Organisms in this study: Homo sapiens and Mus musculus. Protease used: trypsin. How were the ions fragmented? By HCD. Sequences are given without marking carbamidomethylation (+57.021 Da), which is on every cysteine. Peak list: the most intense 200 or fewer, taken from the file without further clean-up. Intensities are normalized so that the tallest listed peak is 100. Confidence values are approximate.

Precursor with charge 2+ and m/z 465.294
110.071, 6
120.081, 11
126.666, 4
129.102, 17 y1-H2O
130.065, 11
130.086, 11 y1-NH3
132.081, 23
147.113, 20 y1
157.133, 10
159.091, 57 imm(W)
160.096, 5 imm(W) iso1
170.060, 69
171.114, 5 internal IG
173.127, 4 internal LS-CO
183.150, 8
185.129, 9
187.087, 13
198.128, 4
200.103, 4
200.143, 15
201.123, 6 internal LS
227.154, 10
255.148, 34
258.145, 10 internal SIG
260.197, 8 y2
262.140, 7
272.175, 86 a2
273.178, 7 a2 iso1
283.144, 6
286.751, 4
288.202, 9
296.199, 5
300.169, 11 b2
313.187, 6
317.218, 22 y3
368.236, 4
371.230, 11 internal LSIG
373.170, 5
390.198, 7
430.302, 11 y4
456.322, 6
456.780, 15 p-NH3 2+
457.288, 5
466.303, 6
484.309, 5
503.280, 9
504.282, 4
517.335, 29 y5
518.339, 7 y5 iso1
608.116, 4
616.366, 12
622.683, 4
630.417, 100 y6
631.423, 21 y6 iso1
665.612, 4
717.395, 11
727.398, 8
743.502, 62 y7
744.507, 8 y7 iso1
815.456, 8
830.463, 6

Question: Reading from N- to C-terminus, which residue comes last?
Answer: K, that is, lysine.

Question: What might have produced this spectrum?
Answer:
1. WILSIGLK (secure)